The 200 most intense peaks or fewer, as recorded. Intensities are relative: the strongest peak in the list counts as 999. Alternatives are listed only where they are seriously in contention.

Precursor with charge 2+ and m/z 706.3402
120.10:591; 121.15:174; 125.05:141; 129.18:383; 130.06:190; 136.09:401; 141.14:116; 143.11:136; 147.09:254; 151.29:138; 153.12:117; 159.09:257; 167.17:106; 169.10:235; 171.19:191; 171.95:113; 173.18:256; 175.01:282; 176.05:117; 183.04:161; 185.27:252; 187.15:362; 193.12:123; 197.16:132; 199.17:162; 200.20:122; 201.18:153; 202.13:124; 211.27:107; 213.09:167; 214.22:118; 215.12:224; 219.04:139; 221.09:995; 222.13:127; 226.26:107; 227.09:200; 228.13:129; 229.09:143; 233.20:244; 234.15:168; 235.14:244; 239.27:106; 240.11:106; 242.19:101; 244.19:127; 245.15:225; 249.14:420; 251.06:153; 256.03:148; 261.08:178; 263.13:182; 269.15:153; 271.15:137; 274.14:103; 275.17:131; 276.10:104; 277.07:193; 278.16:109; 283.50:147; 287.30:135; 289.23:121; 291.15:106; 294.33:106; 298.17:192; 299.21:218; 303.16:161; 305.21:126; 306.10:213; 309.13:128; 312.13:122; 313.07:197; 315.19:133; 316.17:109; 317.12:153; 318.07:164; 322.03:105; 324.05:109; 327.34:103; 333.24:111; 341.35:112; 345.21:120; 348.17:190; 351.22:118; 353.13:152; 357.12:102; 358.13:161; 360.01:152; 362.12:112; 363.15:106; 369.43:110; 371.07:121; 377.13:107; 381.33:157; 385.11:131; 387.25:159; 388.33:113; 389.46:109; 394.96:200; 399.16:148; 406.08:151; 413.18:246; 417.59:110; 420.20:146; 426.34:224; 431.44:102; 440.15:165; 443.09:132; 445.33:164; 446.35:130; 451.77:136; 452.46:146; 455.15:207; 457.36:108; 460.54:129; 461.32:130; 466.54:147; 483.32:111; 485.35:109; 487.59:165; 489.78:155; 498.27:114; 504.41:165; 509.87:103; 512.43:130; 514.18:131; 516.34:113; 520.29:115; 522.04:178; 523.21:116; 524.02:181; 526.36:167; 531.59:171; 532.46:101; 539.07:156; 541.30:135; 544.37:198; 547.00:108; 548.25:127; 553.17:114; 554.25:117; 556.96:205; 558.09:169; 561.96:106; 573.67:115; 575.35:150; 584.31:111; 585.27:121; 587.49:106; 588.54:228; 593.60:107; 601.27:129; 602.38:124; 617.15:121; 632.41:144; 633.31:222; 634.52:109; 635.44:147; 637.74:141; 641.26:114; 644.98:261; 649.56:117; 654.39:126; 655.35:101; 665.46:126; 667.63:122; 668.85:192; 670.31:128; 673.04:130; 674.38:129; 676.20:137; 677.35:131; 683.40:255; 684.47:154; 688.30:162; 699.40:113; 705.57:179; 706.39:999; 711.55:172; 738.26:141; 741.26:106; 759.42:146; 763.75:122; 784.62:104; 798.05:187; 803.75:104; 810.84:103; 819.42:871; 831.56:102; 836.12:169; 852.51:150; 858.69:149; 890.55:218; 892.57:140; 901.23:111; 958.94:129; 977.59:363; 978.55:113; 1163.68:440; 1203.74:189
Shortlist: {"TFGESAPAEDLFK": "99%"}
PTMs: none
Chemical formula: C64H94N14O22
Calculated monoisotopic mass: 1410.6667 Da
Error: -0.6 ppm
Source protein: Transketolase (tkt, P57195)
Residues: 634-646
Order not shown by the fragments: T1-F2, S5-A6, P7-F12
Fragment ions:
120.10  immonium F
129.18  y1-H2O
147.09  y1
221.09  a2
249.14  b2
306.10  b3
819.42  y7
890.55  y8 or b9
977.59  y9
978.55  y9 13C
1163.68  y11

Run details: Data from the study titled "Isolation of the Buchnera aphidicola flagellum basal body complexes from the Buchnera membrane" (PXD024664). Material from Buchnera aphidicola str. APS (Acyrthosiphon pisum) was analysed. The sample: strain: APS (symbiont of Acyrthosiphon pisum); material: Buchnera cells isolated from pea aphids; host: Acyrthosiphon pisum line LSR1, 4th instar. Proteins were proteolysed with trypsin. MS instrument: Orbitrap Fusion. Fragment tolerance: 0.5 m/z.